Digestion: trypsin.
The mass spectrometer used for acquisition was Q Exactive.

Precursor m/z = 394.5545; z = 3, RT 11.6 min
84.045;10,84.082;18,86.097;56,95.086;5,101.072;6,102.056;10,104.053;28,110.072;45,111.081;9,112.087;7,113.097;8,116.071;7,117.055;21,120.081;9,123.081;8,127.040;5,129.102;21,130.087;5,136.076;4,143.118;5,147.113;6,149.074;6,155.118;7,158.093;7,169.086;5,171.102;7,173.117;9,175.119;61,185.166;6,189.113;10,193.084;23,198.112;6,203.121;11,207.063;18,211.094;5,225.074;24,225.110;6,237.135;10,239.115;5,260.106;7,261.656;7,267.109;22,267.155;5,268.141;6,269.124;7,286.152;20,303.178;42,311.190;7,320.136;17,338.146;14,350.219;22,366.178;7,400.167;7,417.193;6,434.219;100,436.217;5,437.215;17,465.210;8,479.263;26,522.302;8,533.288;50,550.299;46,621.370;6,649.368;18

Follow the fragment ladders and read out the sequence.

Precursor (3+) at m/z 394.5545: neutral mass 1180.642 Da.

We read the y series from the C-terminus, starting from water plus a proton (19.018):
y1 175.119: +156.101 = R
y2 303.178: +128.059 = Q
y3 434.219: +131.041 = M
y4 533.288: +99.069 = V
Last y -> MH+ (whole peptide): 648.36 = a gap of unknown composition

The b ladder begins at 1.007 (a proton) and is read from the N-terminus:
b ion 350.219: +349.212 = a gap of unknown composition
b ion 479.263: +129.044 = E
b ion 550.299: +71.036 = A
b ion 649.368: +99.069 = V

These singly charged ions give only part of the sequence: [gap 349.212]EAVVMQR.

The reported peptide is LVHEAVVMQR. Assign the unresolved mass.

LVH accounts for the 349.212 gap (calc. 349.211).
Total: 1180.639 Da calculated, 1180.642 Da from the precursor.

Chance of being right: 0.99
Peak labels:
  84.045 immonium E-H2O
  86.097 immonium L/I
  101.072 immonium Q
  102.056 immonium E
  104.053 immonium M
  110.072 immonium H
  112.087 immonium R-NH3
  158.093 y1-NH3
  175.119 y1
  185.166 a2
  237.135 VH internal
  239.115 HE-CO internal
  260.106 MQ internal
  267.109 HE internal
  286.152 y2-NH3
  303.178 y2
  320.136 HEA-H2O internal
  338.146 HEA internal
  350.219 b3
  366.178 VHE internal
  417.193 y3-NH3
  434.219 y3
  437.215 VHEA internal
  479.263 b4
  522.302 a5
  533.288 y4
  550.299 b5
  621.370 a6
  649.368 b6